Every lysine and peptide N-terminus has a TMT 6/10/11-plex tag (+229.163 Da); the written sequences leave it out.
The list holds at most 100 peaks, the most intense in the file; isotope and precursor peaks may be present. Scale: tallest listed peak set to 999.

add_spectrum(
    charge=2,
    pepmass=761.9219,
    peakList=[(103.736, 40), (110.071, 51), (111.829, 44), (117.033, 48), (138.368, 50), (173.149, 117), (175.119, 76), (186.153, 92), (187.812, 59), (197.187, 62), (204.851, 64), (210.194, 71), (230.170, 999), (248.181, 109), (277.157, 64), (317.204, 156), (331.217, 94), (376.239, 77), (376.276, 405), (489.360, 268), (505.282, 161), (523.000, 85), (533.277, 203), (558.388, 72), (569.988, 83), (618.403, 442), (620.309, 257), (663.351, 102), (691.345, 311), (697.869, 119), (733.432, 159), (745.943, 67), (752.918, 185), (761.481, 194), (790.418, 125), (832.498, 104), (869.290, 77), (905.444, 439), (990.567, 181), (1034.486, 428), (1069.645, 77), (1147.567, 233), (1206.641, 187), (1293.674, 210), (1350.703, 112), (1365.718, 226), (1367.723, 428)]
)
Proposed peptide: SSESAVDELK
Match probability: 99%
Modifications: only the fixed ones | Monoisotopic mass: 1521.8292 Da | Precursor error: +0.0 ppm | Intensity explained: 66% | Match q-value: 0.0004 | Protein: Shootin-1 (SHTN1, A0A8C0TV22) | Protein's organism: Canis lupus | Neutral mass: 1521.829 Da | Order not shown by the fragments: S2-E3
Marked peaks: y1 = 376.276 | y2 = 489.360 | y3 = 618.403 | y4 = 733.432 | y5 = 832.498 | y7 = 990.567 | y9 = 1206.641 | b1 = 317.204 | b3 = 533.277 | b4 = 620.309 | b5 = 691.345 | b6 = 790.418 | b7 = 905.444 | b8 = 1034.486 | b9 = 1147.567 | a2 = 376.239 | a3 = 505.282 | a5 = 663.351 | precursor-H2O(2+) = 752.918 | whole tag = 230.170

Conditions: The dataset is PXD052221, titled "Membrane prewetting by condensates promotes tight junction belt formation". The sample analysed here came from Canis lupus familiaris. The sample: strain: MDCK-II. Digestion: trypsin. Acquired on Orbitrap Fusion Lumos.